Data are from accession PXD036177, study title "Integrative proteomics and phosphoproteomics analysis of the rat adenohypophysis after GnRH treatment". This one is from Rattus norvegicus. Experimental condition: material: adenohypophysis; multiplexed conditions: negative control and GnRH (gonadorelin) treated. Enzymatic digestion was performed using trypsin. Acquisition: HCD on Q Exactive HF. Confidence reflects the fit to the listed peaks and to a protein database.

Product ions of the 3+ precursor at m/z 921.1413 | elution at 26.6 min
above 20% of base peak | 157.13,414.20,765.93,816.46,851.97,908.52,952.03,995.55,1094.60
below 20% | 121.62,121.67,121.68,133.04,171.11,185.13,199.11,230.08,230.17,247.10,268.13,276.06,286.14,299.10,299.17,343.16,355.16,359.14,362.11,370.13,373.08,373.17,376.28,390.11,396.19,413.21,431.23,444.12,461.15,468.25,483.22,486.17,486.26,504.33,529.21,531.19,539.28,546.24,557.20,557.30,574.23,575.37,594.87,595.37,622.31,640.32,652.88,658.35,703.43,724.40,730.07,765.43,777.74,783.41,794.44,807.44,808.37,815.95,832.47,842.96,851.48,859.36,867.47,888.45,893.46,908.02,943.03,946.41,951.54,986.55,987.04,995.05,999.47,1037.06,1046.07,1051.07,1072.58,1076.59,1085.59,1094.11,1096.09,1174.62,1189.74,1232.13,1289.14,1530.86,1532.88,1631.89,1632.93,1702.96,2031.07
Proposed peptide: AINDC(cam)PTSSLATPEDK(tmt)EQAQK(tmt) - high
Modified residues: carbamidomethylation on C5, a TMT 6/10/11-plex tag on K16 and a TMT 6/10/11-plex tag on K21
Monoisotopic mass: 2760.4006 Da
Precursor error: +0.5 ppm
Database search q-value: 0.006
Precursor neutral mass: 2760.402 Da
Peak labels:
imm(C(cam)) 133.04
a_2 157.13
internal PT-CO 171.11
b_2 185.13
internal PT 199.11
internal ND 230.08
intact tag 230.17
internal PTS-H2O 268.13
internal PTS 286.14
b_3 299.17
internal IND 343.16
internal C(cam)PT 359.14
internal PTSS 373.17
y_1 376.28
internal NDC(cam) 390.11
b_4-H2O 396.19
b_4 414.20
internal PTSSL 486.26
y_2 504.33
a_5 546.24
b_5-NH3 557.20
internal PTSSLA 557.30
b_5 574.23
y_3 575.37
y_6 2+ 595.37
y_7 2+ 652.88
y_4 703.43
y_9 2+ 765.93
y_10-H2O 2+ 807.44
y_10 2+ 816.46
y_5 832.47
y_11 2+ 851.97
b_8 859.36
y_12 2+ 908.52
y_13-H2O 2+ 943.03
y_13 2+ 952.03
y_14-H2O 2+ 986.55
y_14-NH3 2+ 987.04
y_14 2+ 995.55
y_15-H2O 2+ 1037.06
y_15 2+ 1046.07
y_16-H2O 2+ 1085.59
y_16 2+ 1094.60
y_17 2+ 1174.62
y_6 1189.74
y_18 2+ 1232.13
y_19 2+ 1289.14
y_9 1530.86
y_10 1631.89